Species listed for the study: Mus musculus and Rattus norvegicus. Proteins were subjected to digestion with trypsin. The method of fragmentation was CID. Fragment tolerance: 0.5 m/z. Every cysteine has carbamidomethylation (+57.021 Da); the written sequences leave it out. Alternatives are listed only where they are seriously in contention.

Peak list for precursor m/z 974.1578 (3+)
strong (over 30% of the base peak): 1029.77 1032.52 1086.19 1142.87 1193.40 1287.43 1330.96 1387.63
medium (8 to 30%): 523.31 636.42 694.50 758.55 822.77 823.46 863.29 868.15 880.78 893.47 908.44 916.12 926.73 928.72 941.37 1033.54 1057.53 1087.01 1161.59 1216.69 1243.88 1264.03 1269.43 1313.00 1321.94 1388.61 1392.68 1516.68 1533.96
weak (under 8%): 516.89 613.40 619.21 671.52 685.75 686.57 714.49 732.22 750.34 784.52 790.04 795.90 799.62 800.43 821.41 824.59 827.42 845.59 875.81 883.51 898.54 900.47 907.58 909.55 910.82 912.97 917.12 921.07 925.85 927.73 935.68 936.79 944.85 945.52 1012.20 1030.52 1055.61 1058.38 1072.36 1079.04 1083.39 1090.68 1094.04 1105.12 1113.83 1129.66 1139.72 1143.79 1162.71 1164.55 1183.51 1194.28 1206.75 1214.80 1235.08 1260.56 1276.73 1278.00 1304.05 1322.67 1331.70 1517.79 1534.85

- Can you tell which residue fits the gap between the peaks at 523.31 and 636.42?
  The residue matching the gap of 113.11 is leucine or isoleucine (L/I), residue mass 113.08.

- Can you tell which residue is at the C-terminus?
  That is arginine (R).

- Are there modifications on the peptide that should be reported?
  Yes, it bears oxidation on M1.

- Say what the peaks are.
  y4 at 523.31 | y5 +I at 636.42 | y7 +GQ at 821.41 | y9 +PN at 1032.52 | y10 +E at 1161.59 | y12 +PE at 1387.63 | y12++ at 694.50 | y13 +E at 1516.68 | y14++ +K at 822.77 | y15++ +W at 916.12 | y17++ +VQ at 1029.77 | y18++ +L at 1086.19 | y19++ +I at 1142.87 | y20++ +T at 1193.40 | y21++ +T at 1243.88 | y22++ +S at 1287.43 | y23++ +S at 1330.96 | b7 at 750.34 | b8 +L at 863.29 | b10 +VQ at 1090.68 | b11 +W at 1276.73 | b13 +KE at 1533.96 | b15++ +PE at 880.78 | b22++ at 1264.03 | y9 13C at 1033.54 | y10 13C at 1162.71 | y12 13C at 1388.61 | y13 13C at 1517.79 | b13 13C at 1534.85

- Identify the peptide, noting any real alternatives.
  M[Oxidation]LSSTTILVQWKEPEEPNGQIQGYR (confidence 0.99)

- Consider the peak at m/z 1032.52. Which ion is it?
  The peak at m/z 1032.52 is the ion y9, which here means the last 9 residues (PNGQIQGYR), charge 1+.

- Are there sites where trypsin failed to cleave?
  1 skipped, after K12.

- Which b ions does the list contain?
  b7, b8, b10, b11, b13, b15 and b22.